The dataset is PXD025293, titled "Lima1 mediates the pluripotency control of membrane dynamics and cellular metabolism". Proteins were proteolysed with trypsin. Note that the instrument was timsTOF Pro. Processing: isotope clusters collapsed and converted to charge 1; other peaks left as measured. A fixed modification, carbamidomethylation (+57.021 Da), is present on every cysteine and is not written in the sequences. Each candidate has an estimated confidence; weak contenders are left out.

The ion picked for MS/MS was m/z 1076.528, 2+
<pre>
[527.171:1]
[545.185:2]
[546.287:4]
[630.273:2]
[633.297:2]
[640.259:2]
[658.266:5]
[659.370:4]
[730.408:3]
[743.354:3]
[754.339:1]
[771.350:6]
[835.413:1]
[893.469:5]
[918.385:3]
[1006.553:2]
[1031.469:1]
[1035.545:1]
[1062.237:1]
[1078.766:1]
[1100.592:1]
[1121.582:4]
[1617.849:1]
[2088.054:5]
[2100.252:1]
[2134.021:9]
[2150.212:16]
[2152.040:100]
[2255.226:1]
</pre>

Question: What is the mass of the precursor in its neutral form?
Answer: Multiplying (m/z − 1.00728) by 2 gives a neutral mass of 2151.041 Da.

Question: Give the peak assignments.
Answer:
546.287  y4
659.370  y5
730.408  y6
893.469  y7
1006.553  y8
1121.582  y9
545.185  b6
658.266  b7
771.350  b8
918.385  b9
1031.469  b10
527.171  b6-H2O
640.259  b7-H2O
630.273  a7
743.354  a8
2152.040  p

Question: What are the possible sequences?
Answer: GAGDEDLIM[+15.9949]LDIYAIEELR - 0.99

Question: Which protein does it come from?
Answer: Alanine--tRNA ligase, cytoplasmic (Aars1, Q8BGQ7), residues 456 to 474.

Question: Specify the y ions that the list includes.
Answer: y4, y5, y6, y7, y8 and y9.